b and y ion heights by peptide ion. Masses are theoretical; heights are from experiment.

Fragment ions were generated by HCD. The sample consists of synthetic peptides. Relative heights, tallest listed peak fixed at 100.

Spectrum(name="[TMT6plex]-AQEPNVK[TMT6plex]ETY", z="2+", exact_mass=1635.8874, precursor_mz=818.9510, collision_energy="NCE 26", masses=[301.207, 429.266, 540.300, 558.308, 613.369, 655.361, 677.890, 728.414, 769.429, 868.498, 982.541, 1079.593, 1208.636, 1336.695], heights=[36, 31, 3, 100, 37, 2, 77, 58, 27, 19, 3, 68, 14, 16], annotation=["b1", "b2", "y7^2", "b3", "b7^2", "b4", "b8^2", "b9^2", "y4", "y5", "y6", "y7", "y8", "y9"])

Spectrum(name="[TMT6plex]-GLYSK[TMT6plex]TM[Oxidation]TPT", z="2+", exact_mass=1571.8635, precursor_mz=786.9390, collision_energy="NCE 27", masses=[217.118, 400.276, 628.360, 678.883], heights=[9, 9, 27, 100], annotation=["y2", "b2", "b7^2", "b8^2"])

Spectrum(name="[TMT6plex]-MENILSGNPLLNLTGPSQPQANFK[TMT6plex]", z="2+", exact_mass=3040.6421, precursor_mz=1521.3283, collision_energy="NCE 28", masses=[376.276, 490.253, 523.344, 637.387, 717.380, 830.464, 917.496, 933.536, 974.518, 1088.561, 1245.679, 1298.698, 1302.700, 1403.748, 1411.782, 1516.832, 1525.825, 1630.875, 1638.909, 1739.956], heights=[24, 15, 19, 21, 25, 40, 26, 100, 14, 90, 34, 27, 77, 48, 40, 26, 27, 22, 16, 27], annotation=["y1", "b2", "y2", "y3", "b4", "b5", "b6", "y6", "b7", "b8", "y9", "b10", "y10", "y11", "b11", "y12", "b12", "y13", "b13", "b14"])

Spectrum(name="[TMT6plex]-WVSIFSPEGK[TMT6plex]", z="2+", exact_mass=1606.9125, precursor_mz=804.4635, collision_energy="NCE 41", masses=[376.276, 416.250, 433.297, 515.318, 562.340, 602.350, 659.393, 715.434, 746.425, 862.502, 893.493, 949.534, 1006.577, 1093.609, 1175.630, 1192.677], heights=[18, 100, 53, 51, 7, 79, 79, 29, 37, 19, 24, 10, 5, 13, 2, 5], annotation=["y1", "b1", "y2", "b2", "y3", "b3", "y4", "b4", "y5", "b5", "y6", "b6", "y7", "y8", "b8", "y9"])